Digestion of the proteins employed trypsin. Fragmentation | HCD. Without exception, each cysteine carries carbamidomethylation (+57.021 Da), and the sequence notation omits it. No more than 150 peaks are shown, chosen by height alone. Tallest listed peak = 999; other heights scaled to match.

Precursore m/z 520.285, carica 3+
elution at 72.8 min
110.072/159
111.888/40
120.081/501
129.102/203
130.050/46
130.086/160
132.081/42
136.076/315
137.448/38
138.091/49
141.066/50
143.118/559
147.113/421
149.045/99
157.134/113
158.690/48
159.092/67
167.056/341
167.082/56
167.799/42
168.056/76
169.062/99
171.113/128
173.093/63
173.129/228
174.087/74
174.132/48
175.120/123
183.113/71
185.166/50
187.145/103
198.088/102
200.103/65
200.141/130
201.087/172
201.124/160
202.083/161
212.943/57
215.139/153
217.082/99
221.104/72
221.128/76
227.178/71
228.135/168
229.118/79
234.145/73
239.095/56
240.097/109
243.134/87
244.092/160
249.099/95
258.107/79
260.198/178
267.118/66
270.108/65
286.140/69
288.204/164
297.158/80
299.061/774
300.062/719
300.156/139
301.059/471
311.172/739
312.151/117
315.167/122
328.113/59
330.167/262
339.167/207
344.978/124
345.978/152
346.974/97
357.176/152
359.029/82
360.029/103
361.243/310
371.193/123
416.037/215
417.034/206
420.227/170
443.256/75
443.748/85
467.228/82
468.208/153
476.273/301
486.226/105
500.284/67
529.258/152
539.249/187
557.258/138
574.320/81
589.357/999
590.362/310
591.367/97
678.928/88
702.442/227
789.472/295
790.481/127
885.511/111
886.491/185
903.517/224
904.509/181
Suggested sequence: EGGIEAVNSILDTIK
Match probability: 0.99
Molecular formula: C67H115N17O25
Explained intensity: 37%
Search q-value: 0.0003
Measured neutral mass: 1557.833 Da
Stretches of unproven order: E1-G3, E5-A6
Fragment annotation: 589.357 y5 | 147.113 y1 | 361.243 y3 | 590.362 y5 M+1 | 476.273 y4 | 789.472 y7 | 330.167 internal LDT | 702.442 y6 | 903.517 y8 | 339.167 b4-H2O | 129.102 y1-H2O | 539.249 b6-H2O | 886.491 y8-NH3 | 260.198 y2 | 228.135 internal GGI | 244.092 b3 | 130.086 y1-NH3 | 468.208 b5-H2O | 357.176 b4 | 300.156 internal GIE | 557.258 b6 | 790.481 y7 M+1 | 371.193 internal GIEA | 315.167 internal NSI | 885.511 y8-H2O | 169.062 b2-H2O | 591.367 y5 M+2 | 443.748 y8-NH3²⁺ | 297.158 internal NSI-H2O | 443.256 y8-H2O²⁺